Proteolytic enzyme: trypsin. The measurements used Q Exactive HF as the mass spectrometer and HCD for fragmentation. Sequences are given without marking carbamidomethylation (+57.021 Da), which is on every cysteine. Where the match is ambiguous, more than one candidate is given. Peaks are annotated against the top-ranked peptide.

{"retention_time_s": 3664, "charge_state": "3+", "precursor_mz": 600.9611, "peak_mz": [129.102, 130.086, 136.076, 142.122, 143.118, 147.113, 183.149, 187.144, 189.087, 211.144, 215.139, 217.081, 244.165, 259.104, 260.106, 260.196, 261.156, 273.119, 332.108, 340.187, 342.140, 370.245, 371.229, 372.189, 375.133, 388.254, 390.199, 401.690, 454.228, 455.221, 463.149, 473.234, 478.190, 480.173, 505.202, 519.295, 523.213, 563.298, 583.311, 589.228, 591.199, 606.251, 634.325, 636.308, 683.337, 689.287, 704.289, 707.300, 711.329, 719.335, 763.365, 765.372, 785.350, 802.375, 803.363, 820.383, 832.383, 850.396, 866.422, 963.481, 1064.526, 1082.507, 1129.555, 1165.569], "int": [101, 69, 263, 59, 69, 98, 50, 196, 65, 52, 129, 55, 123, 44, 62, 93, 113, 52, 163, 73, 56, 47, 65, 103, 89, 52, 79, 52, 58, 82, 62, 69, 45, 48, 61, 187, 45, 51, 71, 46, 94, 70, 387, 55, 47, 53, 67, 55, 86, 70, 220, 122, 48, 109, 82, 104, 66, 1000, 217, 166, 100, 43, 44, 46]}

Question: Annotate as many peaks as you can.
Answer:
- y1 +K, 147.113
- y2 +I, 260.196
- y3 +Q, 388.254
- y4 +M, 519.295
- y5 +D, 634.325
- y6 +E, 763.365
- y7 +S, 850.396
- y8 +I, 963.481
- y9 +T, 1064.526
- y10 +T, 1165.569
- b2 +IT, 215.139
- b5 +GNS, 473.234
- y1-H2O, 129.102
- y1-NH3, 130.086
- y3-H2O, 370.245
- y3-NH3, 371.229
- y7-H2O, 832.383
- y14-NH3²⁺, 785.350
- b5-H2O, 455.221
- b7-H2O, 719.335
- b8-H2O, 820.383
- a2, 187.144
- a3, 244.165
- internal SE-CO, 189.087
- internal SE, 217.081
- internal GNS, 259.104
- internal MQ, 260.106
- internal TGN, 273.119
- internal SED, 332.108
- internal DMQ, 375.133
- internal SEDM, 463.149
- Imm-Y, 136.076

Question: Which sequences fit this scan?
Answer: ITGNSYTTISEDMQIK (prob. 99%)